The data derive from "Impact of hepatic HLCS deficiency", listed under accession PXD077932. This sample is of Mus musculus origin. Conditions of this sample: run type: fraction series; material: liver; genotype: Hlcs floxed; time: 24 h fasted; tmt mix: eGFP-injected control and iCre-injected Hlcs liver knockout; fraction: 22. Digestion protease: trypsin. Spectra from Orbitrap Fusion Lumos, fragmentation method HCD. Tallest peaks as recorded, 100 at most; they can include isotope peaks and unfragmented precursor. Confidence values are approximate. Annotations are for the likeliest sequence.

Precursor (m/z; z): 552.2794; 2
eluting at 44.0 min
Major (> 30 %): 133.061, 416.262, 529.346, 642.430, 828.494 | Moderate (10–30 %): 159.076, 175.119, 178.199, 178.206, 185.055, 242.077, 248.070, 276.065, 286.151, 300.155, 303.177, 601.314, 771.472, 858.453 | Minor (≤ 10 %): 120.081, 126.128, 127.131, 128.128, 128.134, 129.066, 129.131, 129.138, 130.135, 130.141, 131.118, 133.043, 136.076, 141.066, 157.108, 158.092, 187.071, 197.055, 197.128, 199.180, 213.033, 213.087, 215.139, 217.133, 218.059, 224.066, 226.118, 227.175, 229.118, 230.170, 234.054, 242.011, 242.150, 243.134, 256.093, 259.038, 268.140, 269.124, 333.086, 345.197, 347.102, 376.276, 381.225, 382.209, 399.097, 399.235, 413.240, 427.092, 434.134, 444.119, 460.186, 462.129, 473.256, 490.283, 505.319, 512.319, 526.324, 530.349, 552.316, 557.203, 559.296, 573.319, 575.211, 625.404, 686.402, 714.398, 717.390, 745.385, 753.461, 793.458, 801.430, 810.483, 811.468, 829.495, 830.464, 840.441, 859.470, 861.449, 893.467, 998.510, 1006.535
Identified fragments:
mz,ion
126.128,tag reporter
127.131,tag reporter
128.128,tag reporter
128.134,tag reporter
129.131,tag reporter
129.138,tag reporter
130.135,tag reporter
130.141,tag reporter
133.043,Imm-C(cam)
157.108,y_1-H2O+
158.092,y_1-NH3+
159.076,GE-CO internal
175.119,y_1+
187.071,GE internal
199.180,LI-CO internal
215.139,EL-CO internal
218.059,C[Carbamidomethyl]G internal
227.175,LI internal
242.150,LQ internal
243.134,EL internal
248.070,a_2+
276.065,b_2+
286.151,y_2-NH3+
300.155,GEL internal
303.177,y_2+
333.086,b_3+
347.102,C[Carbamidomethyl]GE internal
399.235,y_3-NH3+
413.240,GELI internal
416.262,y_3+
434.134,a_4+
444.119,b_4-H2O+
460.186,C[Carbamidomethyl]GEL internal
462.129,b_4+
512.319,y_4-NH3+
529.346,y_4+
530.349,y_4+ isotope
557.203,b_5-H2O+
575.211,b_5+
625.404,y_5-NH3+
642.430,y_5+
753.461,y_6-H2O+
771.472,y_6+
810.483,y_7-H2O+
811.468,y_7-NH3+
828.494,y_7+
829.495,y_7+ isotope
Best match: DC[Carbamidomethyl]GELILQR (very strong, 99%)
PTMs: carbamidomethylation on C2
Chemical formula: C45H78N14O16S
Monoisotopic mass: 1102.5441 Da
Explained intensity: 61%
Bonds covered: 7 of 8
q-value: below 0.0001
Precursor neutral mass: 1102.544 Da
Order not fixed by the main ion series: D1-C2